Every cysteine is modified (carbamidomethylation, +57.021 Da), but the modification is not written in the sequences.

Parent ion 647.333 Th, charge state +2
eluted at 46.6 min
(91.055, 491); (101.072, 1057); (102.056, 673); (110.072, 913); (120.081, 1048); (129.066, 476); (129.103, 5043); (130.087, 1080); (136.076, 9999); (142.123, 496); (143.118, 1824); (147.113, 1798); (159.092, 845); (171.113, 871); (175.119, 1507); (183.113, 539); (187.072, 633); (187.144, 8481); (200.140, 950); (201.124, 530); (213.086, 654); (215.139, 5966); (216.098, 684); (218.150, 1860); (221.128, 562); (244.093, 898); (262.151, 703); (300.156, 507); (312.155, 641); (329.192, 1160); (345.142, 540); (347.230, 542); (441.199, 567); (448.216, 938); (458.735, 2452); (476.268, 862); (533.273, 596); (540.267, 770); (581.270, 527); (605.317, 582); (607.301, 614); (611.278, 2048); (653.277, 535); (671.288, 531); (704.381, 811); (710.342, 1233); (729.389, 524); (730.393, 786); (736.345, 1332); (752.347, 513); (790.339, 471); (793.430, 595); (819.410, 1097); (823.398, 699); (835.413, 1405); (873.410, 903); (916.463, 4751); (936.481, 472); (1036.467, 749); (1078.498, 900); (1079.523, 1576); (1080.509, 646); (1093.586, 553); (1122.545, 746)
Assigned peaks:
136.076,Y immonium
187.144,a2
215.139,b2
129.103,y1-H2O
916.463,y8
458.735,y8^2+
147.113,y1
1079.523,y9
819.410,y7
130.087,y1-NH3
476.268,y4
704.381,y6
540.267,y9^2+
102.056,E immonium
213.086,internal-PD
312.155,internal-PDV
605.317,y5
441.199,internal-PDVE
347.230,y3
183.113,internal-TV-H2O
671.288,internal-PDVEET
201.124,internal-TV
Assignment: TLYPDVEETVK
Estimated confidence: 0.99
Monoisotopic mass: 1292.6500 Da; Intensity explained: 58%; Backbone bonds with an ion: 8 of 10; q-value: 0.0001; Protein: Thiazole synthase (thiG, Q1D7A6); Protein positions: 111-121; Taxon: Myxococcus xanthus; Observed mass: 1292.651 Da; Residues whose order the peaks leave open: T1-L2, T9-V10

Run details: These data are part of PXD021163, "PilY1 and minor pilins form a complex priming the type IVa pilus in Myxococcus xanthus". In terms of species, the sample is from Myxococcus xanthus DK 1622. Sample details: strain: DK1622 derivative. Protease: trypsin. Acquisition instrument: Q Exactive.